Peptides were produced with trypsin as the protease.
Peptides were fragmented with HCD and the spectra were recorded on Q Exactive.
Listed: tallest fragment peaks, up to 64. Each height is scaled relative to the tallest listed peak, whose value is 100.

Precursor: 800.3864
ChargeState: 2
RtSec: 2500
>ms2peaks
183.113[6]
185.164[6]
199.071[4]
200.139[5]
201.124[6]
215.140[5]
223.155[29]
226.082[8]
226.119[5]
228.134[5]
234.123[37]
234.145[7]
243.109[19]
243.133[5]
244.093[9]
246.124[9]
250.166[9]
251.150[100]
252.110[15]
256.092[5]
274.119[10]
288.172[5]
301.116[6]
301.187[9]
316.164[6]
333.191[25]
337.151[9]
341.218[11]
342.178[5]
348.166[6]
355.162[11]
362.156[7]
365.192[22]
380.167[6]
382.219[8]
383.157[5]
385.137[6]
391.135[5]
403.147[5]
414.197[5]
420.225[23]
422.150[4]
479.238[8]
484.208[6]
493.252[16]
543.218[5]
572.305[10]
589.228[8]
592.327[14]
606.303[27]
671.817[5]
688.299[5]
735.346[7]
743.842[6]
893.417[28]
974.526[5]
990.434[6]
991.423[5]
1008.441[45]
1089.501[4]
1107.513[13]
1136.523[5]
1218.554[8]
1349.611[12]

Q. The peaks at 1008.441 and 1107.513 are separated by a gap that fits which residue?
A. Here the gap is 99.072, a match for valine (V) with its residue mass of 99.068.

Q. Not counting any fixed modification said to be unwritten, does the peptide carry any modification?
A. Yes, it is modified: deamidation on N6.

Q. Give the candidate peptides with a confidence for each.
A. LHNQVN(deam)GTEWSWK [99%]

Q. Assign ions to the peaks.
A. y2 = 333.191, y3 = 420.225, y4 = 606.303, y5 = 735.346, y7 = 893.417, y8 = 1008.441, y9 = 1107.513, y11 = 1349.611, y12²⁺ = 743.842, b2 = 251.150, b3 = 365.192, b4 = 493.252, b5 = 592.327, y2-NH3 = 316.164, y8-H2O = 990.434, y8-NH3 = 991.423, y9-H2O = 1089.501, y10-NH3 = 1218.554, b3-NH3 = 348.166, a2 = 223.155, internal QV-CO = 200.139, internal QV = 228.134, internal NQ = 243.109, internal WS-CO = 246.124, internal HN = 252.110, internal WS = 274.119, internal NQV = 342.178, internal HNQ = 380.167, internal N(deam)GTE = 403.147, internal HNQV = 479.238